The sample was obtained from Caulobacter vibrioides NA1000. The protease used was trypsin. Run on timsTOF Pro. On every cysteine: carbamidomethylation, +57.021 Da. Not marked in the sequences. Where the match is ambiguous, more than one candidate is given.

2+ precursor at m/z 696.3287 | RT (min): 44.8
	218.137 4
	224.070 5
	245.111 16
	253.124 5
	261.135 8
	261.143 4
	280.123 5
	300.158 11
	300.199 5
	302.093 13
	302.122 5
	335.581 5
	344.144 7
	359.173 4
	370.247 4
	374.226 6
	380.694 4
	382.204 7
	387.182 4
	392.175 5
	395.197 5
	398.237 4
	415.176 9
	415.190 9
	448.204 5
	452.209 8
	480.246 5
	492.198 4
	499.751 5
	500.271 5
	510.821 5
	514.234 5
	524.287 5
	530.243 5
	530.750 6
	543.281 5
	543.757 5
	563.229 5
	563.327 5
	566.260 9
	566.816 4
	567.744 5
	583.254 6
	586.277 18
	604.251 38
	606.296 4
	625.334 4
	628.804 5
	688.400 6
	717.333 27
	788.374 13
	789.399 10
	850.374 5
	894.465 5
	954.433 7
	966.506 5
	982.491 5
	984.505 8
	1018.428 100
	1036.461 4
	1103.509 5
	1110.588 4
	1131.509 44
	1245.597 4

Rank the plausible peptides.
- THM(ox)AFLADDLLE, probability 99%

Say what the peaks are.
ion	m/z
y2	261.143
internal DDL	344.144
b6^2+	359.173
y3	374.226
b8^2+	452.209
b10^2+	566.260
y5-H2O	586.277
b5	604.251
b6	717.333
b7	788.374
b9-CH4SO	954.433
b9	1018.428
a10	1103.509
b10	1131.509

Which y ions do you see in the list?
y2 and y3.

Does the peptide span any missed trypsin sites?
Zero.

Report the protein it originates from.
Aminopeptidase (CCNA_02933, A0A0H3CBT6), residues 58 to 69.

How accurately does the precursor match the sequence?
The expected m/z is 696.3292, making the error -0.7 ppm.